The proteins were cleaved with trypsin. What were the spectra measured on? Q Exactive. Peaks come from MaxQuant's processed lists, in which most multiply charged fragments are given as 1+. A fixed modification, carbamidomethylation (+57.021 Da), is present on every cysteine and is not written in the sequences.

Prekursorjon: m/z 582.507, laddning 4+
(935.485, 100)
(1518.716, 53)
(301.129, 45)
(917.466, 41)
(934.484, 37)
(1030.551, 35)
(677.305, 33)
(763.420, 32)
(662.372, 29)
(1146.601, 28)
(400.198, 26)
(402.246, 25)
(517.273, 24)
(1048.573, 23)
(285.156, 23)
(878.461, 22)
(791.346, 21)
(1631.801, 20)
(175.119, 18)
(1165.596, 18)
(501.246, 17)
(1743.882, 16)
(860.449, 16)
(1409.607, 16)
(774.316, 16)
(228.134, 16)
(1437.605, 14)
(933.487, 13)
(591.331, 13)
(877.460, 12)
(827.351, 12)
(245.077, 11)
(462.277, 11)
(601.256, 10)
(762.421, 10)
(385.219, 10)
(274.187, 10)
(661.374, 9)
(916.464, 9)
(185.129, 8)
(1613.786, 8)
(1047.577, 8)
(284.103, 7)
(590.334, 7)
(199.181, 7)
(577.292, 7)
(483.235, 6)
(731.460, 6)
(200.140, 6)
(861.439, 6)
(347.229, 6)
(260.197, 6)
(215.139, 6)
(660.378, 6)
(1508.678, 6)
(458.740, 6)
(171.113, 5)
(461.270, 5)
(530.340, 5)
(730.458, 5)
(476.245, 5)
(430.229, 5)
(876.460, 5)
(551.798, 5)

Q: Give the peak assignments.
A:
| m/z | ion |
|---|---|
| 175.119 | y1 |
| 274.187 | y2 |
| 402.246 | y3 |
| 517.273 | y4 |
| 677.305 | y5 |
| 791.346 | y6 |
| 301.129 | b2 |
| 400.198 | b3 |
| 501.246 | b4 |
| 1437.605 | b12 |
| 385.219 | y3-17 |
| 774.316 | y6-17 |
| 483.235 | b4-18 |
| 1409.607 | a12 |

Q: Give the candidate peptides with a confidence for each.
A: YHVTYDDGDKGWVNCDQVR - 99%